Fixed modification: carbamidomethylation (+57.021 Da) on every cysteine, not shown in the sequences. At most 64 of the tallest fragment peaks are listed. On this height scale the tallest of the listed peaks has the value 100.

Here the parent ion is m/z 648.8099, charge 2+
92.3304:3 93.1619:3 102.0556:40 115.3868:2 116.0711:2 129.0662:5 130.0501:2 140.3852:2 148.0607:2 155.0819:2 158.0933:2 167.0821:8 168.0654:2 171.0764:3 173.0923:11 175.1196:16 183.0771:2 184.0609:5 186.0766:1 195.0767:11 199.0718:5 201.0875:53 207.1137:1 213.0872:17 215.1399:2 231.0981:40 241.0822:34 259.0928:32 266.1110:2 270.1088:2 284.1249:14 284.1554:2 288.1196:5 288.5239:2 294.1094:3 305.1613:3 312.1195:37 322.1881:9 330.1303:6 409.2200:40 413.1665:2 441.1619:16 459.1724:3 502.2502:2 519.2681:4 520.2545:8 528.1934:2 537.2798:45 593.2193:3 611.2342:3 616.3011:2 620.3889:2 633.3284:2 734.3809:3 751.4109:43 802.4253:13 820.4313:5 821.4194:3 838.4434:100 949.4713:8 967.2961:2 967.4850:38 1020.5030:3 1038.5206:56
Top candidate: EEAESTLQSFR - confident, 99%
Mods: none; Theoretical neutral mass: 1295.5994 Da; Explained intensity: 84%; Backbone bonds with an ion: 8 of 10; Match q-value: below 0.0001; Protein: Vimentin (Vim, P20152)
Assigned peaks:
- 838.44: y(7)
- 1038.52: y(9)
- 201.09: internal-EA
- 537.28: y(4)
- 751.41: y(6)
- 409.22: y(3)
- 102.06: a(1)
- 231.10: a(2)
- 967.49: y(8)
- 312.12: b(3)-H2O
- 241.08: b(2)-H2O
- 259.09: b(2)
- 175.12: y(1)
- 441.16: b(4)-H2O
- 173.09: internal-EA-CO
- 322.19: y(2)
- 520.25: y(4)-NH3
- 949.47: y(8)-H2O
- 330.13: b(3)
- 288.12: internal-AES
- 820.43: y(7)-H2O
- 519.27: y(4)-H2O
- 305.16: y(2)-NH3
- 1020.50: y(9)-H2O
- 734.38: y(6)-NH3
- 821.42: y(7)-NH3
- 459.17: b(4)
- 528.19: b(5)-H2O
- 183.08: internal-EA-H2O
- 270.11: internal-AES-H2O
- 158.09: y(1)-NH3
- 215.14: internal-TL

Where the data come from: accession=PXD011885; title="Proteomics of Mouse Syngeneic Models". The origin of the sample is Mus musculus. Experimental condition: strain: EL4; tumor type: T cell lymphoma; extract: membrane-enriched fraction. The peptides come from proteins digested with trypsin. Recorded with HCD fragmentation (instrument: Q Exactive).